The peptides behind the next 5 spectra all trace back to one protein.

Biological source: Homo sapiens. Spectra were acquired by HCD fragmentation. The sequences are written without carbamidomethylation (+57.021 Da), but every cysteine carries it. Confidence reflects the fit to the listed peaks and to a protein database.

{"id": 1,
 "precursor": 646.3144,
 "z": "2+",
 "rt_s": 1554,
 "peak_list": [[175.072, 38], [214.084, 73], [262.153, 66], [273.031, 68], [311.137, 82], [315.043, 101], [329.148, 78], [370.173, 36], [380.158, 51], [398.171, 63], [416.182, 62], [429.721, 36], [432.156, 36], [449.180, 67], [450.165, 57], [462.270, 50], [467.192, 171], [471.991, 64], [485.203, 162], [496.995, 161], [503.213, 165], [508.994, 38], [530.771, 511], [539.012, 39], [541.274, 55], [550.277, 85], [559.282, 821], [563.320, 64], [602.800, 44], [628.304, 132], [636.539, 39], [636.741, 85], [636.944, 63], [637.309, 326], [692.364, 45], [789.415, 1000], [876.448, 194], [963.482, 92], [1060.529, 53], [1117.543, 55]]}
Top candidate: SSGPSSPETSLSR
Match probability: 99%
Alternative assignments: none
Ion assignments: 262.153 (y2), 462.270 (y4), 563.320 (y5), 692.364 (y6), 789.415 (y7), 876.448 (y8), 963.482 (y9), 1060.529 (y10), 530.771 (y10^2), 559.282 (y11^2), 602.800 (y12^2), 175.072 (b2), 329.148 (b4), 416.182 (b5), 503.213 (b6), 429.721 (y8-H2O^2), 550.277 (y11-H2O^2), 214.084 (b3-H2O), 311.137 (b4-H2O), 398.171 (b5-H2O), 485.203 (b6-H2O), 637.309 (precursor-H2O^2)

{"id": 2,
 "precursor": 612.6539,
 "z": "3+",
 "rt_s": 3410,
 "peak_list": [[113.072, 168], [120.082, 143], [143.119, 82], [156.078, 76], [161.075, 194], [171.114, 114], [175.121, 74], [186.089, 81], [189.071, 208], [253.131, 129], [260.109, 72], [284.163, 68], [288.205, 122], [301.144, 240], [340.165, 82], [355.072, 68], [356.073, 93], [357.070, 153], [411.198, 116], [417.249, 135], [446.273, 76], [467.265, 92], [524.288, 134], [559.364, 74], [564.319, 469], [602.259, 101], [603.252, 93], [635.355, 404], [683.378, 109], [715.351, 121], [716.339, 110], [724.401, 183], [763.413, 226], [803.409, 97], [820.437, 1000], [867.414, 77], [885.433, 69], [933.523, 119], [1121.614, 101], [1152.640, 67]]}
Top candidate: GMAQDVISTIGQAFELR
Match probability: 99%
Alternative assignments: none
Ion assignments: 175.121 (y1), 288.205 (y2), 417.249 (y3), 564.319 (y4), 635.355 (y5), 763.413 (y6), 820.437 (y7), 933.523 (y8), 467.265 (y8^2), 1121.614 (y10), 189.071 (b2), 260.109 (b3), 602.259 (b6), 715.351 (b7), 803.409 (y7-NH3), 161.075 (a2), 143.119 (internal-IG-CO), 171.114 (internal-IG), 186.089 (internal-GQ), 120.082 (imm. F)

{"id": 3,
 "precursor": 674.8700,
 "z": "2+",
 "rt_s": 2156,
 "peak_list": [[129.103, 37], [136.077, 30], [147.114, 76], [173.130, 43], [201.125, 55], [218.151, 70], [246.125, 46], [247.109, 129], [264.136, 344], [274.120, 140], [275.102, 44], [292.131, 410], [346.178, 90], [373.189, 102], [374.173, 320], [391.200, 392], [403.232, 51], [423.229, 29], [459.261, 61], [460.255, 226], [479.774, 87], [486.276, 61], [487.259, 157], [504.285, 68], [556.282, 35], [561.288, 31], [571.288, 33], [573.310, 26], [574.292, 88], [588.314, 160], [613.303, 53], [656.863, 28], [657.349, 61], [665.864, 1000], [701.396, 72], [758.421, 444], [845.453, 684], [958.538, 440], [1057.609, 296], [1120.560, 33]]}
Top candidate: QYVLSGLQGGQAK
Match probability: 99%
Alternative assignments: none
Ion assignments: 147.114 (y1), 218.151 (y2), 403.232 (y4), 460.255 (y5), 588.314 (y6), 701.396 (y7), 758.421 (y8), 845.453 (y9), 423.229 (y9^2), 958.538 (y10), 479.774 (y10^2), 1057.609 (y11), 292.131 (b2), 391.200 (b3), 504.285 (b4), 129.103 (y1-H2O), 201.125 (y2-NH3), 571.288 (y6-NH3), 274.120 (b2-H2O), 275.102 (b2-NH3), 373.189 (b3-H2O), 374.173 (b3-NH3), 486.276 (b4-H2O), 487.259 (b4-NH3), 573.310 (b5-H2O), 574.292 (b5-NH3), 264.136 (a2), 665.864 (precursor-H2O^2), 136.077 (imm. Y)

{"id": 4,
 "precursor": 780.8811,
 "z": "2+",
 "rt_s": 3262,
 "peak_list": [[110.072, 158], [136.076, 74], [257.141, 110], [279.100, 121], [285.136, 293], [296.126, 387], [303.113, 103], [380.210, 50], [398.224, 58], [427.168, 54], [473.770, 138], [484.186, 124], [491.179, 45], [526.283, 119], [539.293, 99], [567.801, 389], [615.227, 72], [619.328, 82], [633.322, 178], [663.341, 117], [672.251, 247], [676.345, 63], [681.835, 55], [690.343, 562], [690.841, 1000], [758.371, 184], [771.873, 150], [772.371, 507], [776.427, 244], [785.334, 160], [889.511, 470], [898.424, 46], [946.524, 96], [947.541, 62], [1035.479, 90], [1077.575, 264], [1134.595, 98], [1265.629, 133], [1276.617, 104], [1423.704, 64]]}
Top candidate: HFLQHLLGMGMNY
Match probability: 99%
Alternative assignments: none
Ion assignments: 296.126 (y2), 427.168 (y3), 484.186 (y4), 615.227 (y5), 672.251 (y6), 785.334 (y7), 898.424 (y8), 1035.479 (y9), 1276.617 (y11), 1423.704 (y12), 285.136 (b2), 398.224 (b3), 526.283 (b4), 663.341 (b5), 776.427 (b6), 889.511 (b7), 946.524 (b8), 473.770 (b8^2), 1077.575 (b9), 539.293 (b9^2), 1134.595 (b10), 567.801 (b10^2), 1265.629 (b11), 633.322 (b11^2), 690.343 (b12^2), 279.100 (y2-NH3), 380.210 (b3-H2O), 681.835 (b12-NH3^2), 257.141 (a2), 771.873 (precursor-H2O^2), 772.371 (precursor-NH3^2), 303.113 (internal-GMN), 110.072 (imm. H), 136.076 (imm. Y)

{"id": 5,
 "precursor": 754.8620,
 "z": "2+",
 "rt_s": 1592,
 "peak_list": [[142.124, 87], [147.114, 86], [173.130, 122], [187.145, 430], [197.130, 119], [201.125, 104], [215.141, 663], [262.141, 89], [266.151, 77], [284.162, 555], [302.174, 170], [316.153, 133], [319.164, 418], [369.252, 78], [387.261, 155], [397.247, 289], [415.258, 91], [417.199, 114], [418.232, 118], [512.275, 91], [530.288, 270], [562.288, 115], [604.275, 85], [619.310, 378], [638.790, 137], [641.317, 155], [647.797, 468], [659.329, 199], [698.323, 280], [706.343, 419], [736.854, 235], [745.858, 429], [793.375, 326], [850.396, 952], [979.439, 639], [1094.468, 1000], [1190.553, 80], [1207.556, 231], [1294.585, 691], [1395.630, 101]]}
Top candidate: ITSLDEGSSGGSVGN(+0.98)K
Match probability: 99%
Alternative assignments: none
Ion assignments: 147.114 (y1), 262.141 (y2), 319.164 (y3), 418.232 (y4), 562.288 (y6), 619.310 (y7), 706.343 (y8), 793.375 (y9), 850.396 (y10), 979.439 (y11), 1094.468 (y12), 1207.556 (y13), 604.275 (y13^2), 1294.585 (y14), 647.797 (y14^2), 1395.630 (y15), 698.323 (y15^2), 215.141 (b2), 302.174 (b3), 415.258 (b4), 530.288 (b5), 659.329 (b6), 1190.553 (b13), 638.790 (y14-H2O^2), 197.130 (b2-H2O), 284.162 (b3-H2O), 397.247 (b4-H2O), 512.275 (b5-H2O), 641.317 (b6-H2O), 187.145 (a2), 387.261 (a4), 745.858 (precursor-H2O^2), 173.130 (internal-SL-CO), 201.125 (internal-SL), 316.153 (internal-SLD), 417.199 (internal-TSLD)

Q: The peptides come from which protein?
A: SHC-transforming protein 4 (SHC4, Q6S5L8).

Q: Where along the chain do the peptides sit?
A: ITSLDEGSSGGSVGNK (38-53), SSGPSSPETSLSR (127-139), HFLQHLLGMGMNY (180-192), GMAQDVISTIGQAFELR (325-341), QYVLSGLQGGQAK (557-569).

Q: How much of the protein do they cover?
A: Sequence coverage: 72/630 residues, 11%.